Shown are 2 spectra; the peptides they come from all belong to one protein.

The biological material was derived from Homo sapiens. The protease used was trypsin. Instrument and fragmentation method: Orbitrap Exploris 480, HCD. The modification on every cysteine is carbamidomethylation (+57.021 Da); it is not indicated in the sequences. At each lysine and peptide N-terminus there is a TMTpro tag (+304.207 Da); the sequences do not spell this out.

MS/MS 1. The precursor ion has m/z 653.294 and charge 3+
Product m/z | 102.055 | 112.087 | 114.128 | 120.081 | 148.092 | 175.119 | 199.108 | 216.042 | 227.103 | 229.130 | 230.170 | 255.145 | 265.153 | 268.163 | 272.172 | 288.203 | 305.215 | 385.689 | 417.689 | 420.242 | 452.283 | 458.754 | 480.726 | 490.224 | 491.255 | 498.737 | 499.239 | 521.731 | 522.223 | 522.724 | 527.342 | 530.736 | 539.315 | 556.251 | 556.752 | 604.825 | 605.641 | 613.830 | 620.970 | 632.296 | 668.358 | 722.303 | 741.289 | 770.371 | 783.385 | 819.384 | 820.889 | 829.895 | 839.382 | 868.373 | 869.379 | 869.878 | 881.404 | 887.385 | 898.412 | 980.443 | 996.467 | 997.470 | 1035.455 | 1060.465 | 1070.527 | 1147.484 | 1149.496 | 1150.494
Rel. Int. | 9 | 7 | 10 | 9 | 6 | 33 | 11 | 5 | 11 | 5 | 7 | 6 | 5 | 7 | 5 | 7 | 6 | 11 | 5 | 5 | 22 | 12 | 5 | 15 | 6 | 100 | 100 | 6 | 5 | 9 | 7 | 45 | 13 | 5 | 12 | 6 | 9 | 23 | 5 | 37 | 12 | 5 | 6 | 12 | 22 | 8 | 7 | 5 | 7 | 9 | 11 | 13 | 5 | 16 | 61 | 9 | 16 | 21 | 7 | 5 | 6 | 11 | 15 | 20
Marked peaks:
| m/z | ion |
|---|---|
| 175.119 | y_1 |
| 288.203 | y_2 |
| 417.689 | y_5^2 |
| 1060.465 | y_7 |
| 530.736 | y_7^2 |
| 452.283 | b_1 |
| 539.315 | b_2 |
| 668.358 | b_3 |
| 783.385 | b_4 |
| 898.412 | b_5 |
| 527.342 | y_4-CH4SO |
| 770.371 | y_5-CH4SO |
| 385.689 | y_5-CH4SO^2 |
| 996.467 | y_7-CH4SO |
| 498.737 | y_7-CH4SO^2 |
| 521.731 | y_7-H2O^2 |
| 522.223 | y_7-NH3^2 |
| 102.055 | imm. E |
| 112.087 | imm. R-NH3 |
| 120.081 | imm. F |
| 216.042 | imm. Y(ph) |
| 305.215 | cleaved tag |
| 499.239 | y_7-CH4SO^2+i |
Proposed peptide: FSEDDPEY(ph)M(ox)RLR (confidence 0.99)

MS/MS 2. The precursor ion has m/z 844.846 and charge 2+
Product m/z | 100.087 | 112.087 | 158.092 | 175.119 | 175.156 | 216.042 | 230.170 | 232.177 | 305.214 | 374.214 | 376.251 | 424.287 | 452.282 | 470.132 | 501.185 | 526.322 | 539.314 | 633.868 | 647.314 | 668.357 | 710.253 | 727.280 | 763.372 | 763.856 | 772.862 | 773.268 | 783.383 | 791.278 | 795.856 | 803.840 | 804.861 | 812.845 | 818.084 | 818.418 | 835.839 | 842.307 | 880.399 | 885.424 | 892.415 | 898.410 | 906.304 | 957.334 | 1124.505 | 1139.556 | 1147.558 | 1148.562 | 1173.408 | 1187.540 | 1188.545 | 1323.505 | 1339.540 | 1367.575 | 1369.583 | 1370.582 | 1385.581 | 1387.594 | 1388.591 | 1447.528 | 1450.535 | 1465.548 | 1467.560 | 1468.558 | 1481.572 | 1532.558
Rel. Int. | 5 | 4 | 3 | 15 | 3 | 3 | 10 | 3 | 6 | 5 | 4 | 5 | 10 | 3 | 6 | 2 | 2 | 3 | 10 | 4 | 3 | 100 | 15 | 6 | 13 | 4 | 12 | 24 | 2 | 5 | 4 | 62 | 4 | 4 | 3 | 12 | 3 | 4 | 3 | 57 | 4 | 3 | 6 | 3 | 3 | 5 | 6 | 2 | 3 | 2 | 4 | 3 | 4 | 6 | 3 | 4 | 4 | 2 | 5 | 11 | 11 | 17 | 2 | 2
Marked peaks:
| m/z | ion |
|---|---|
| 175.119 | y_1 |
| 791.278 | y_5 |
| 906.304 | y_6 |
| 452.282 | b_1 |
| 539.314 | b_2 |
| 668.357 | b_3 |
| 783.383 | b_4 |
| 898.410 | b_5 |
| 1124.505 | b_7 |
| 158.092 | y_1-NH3 |
| 501.185 | y_3-CH4SO |
| 727.280 | y_5-CH4SO |
| 773.268 | y_5-H2O |
| 842.307 | y_6-CH4SO |
| 957.334 | y_7-CH4SO |
| 1173.408 | y_9-CH4SO |
| 880.399 | b_5-H2O |
| 424.287 | a_1 |
| 795.856 | prec-H3PO4^2 |
| 812.845 | prec-CH4SO^2 |
| 835.839 | prec-H2O^2 |
| 470.132 | internal-PEY(ph) |
| 112.087 | imm. R-NH3 |
| 216.042 | imm. Y(ph) |
| 305.214 | cleaved tag |
Proposed peptide: FSEDDPEY(ph)M(ox)R (confidence 0.99)

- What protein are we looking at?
  Beta-adducin (ADD2, P35612).

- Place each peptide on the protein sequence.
  FSEDDPEYMR (24-33), FSEDDPEYMRLR (24-35).

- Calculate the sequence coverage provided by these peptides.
  Coverage 2% (12/726 residues).